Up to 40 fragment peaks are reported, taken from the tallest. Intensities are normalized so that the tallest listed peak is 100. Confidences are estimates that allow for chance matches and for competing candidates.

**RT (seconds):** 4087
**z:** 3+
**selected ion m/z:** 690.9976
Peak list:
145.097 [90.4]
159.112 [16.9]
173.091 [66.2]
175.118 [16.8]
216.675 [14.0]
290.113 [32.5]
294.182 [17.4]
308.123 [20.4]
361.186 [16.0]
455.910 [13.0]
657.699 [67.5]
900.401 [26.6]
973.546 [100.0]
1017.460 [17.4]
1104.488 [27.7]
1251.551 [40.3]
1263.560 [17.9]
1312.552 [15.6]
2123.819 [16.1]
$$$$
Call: TAVSSNFLFSHLDDDQFK - probable, 90%
Modified residues: none | Formula: C93H135N23O31 | Monoisotopic mass: 2069.9694 Da | Bond coverage: 6 of 17 | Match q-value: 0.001 | Source protein: cAMP-dependent protein kinase regulatory subunit (ASPBRDRAFT_43348, A0A1L9UJU7)
Fragment assignments: 145.10: a2 | 173.09: b2 | 294.18: y2 | 900.40: y15++ | 1017.46: y8 | 1104.49: y9 | 1251.55: y10

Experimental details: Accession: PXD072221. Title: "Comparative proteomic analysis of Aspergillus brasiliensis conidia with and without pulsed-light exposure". Sample source (organism): Aspergillus brasiliensis CBS 101740. Experimental condition: strain: CBS 101740; material: conidia; treatment: untreated control; dose: 0 J/cm2. Digestion of the proteins employed trypsin. Source instrument: Q Exactive HF.